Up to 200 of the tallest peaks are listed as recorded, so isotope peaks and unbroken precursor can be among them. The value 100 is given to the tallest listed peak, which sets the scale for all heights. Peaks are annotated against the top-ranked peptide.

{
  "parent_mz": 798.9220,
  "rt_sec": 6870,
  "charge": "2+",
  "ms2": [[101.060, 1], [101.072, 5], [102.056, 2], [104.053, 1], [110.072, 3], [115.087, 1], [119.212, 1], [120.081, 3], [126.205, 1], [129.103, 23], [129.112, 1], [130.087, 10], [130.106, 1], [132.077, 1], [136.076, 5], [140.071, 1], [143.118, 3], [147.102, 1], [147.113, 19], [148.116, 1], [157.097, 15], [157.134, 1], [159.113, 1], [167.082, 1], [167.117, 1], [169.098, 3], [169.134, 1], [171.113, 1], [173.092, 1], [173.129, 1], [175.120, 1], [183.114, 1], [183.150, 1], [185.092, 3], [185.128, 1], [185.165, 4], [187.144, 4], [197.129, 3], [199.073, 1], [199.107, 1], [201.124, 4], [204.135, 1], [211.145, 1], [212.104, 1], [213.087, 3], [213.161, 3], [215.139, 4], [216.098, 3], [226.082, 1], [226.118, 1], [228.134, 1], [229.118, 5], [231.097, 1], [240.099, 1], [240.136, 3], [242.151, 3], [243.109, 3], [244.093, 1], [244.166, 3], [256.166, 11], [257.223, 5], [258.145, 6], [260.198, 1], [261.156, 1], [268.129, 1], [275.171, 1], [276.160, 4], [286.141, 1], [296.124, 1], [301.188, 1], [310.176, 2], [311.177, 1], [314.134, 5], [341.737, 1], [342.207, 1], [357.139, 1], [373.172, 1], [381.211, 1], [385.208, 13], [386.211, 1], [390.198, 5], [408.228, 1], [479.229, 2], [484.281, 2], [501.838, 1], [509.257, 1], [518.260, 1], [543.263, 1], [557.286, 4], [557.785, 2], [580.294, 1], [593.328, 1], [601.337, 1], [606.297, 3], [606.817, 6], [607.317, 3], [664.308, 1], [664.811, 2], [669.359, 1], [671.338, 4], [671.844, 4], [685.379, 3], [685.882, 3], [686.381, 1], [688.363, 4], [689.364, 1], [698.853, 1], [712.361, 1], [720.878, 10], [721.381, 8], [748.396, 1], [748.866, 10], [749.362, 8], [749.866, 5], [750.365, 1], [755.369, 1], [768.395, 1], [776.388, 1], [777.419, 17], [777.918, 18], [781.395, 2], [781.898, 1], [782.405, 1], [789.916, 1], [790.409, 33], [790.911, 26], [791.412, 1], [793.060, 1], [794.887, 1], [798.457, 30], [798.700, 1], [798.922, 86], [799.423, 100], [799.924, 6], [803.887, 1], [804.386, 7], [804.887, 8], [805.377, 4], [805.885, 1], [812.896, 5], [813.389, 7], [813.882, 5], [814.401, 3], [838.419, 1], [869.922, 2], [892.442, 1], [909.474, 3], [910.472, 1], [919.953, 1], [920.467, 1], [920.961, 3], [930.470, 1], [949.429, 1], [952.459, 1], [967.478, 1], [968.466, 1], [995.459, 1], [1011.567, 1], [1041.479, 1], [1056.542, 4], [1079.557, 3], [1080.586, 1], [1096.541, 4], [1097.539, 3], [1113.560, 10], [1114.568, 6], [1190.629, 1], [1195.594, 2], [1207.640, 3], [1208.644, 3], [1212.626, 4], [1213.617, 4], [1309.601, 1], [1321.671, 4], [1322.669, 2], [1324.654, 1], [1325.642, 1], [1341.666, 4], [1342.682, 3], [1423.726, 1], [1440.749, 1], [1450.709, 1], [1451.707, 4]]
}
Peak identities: y1 +K (147.113); y2 +E (276.160); y3 +N (390.198); y4 +Q (518.260); y6 +GL (688.363); y9 +PRD (1056.542); y10 +G (1113.560); y10^2+ (557.286); y11 +V (1212.626); y11^2+ (606.817); y12 +E (1341.666); y12^2+ (671.338); y13 +V (1440.749); y13^2+ (720.878); b1 +[+43.0058]-I (157.097); b2 +V (256.166); b3 +E (385.208); b4 +V (484.281); b8 (909.474); b11 +GLQ (1207.640); b12 +N (1321.671); b13 +E (1450.709); y1-17 (130.087); y2-18 (258.145); y3-17 (373.172); y10-17 (1096.541); y11-17 (1195.594); y12-17 (1324.654); y13-17 (1423.726); y13-17^2+ (712.361); b7-17 (777.419); b8-17 (892.442); b11-17 (1190.629); a1 (129.103); p-18^2+ (789.916); p-17^2+ (790.409); p^2+ (798.922); internal GL-28 (143.118); internal GL (171.113); internal VE-28 (201.124); internal NE-28 (216.098); internal NE-18 (226.082); internal VE (229.118); internal LQ (242.151); internal QN (243.109); internal NE (244.093); internal EVG-18 (268.129); internal EVG (286.141); Q immonium (101.072); E immonium (102.056); R immonium (129.112); a1 13C (130.106); y1 13C (148.116); b3 13C (386.211); y10^2+ 13C (557.785); y11^2+ 13C (607.317); y12^2+ 13C (671.844); y6 13C (689.364); y13^2+ 13C (721.381); p-17^2+ 13C (790.911); p-17^2+ 13C2 (791.412); p^2+ 13C (799.423); p^2+ 13C2 (799.924); b8 13C (910.472); y10-17 13C (1097.539); y10 13C (1114.568); b11 13C (1208.644); b12 13C (1322.669)
Sequence: [+43.0058]-IVEVGPRDGLQNEK
Estimated confidence: 99%
Also possible: none
PTMs: carbamylation on the N-terminus | Monoisotopic mass: 1595.8267 Da | Precursor mass error: +1.7 ppm | Matched intensity: 66% | Neutral mass: 1595.829 Da | Residues the ladder does not order: P6-D8, G9-L10

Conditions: The sample derives from Homo sapiens. The sample: method: Q Exactive, LC-MS/MS. Enzyme used for proteolysis: trypsin. Fragmented using HCD.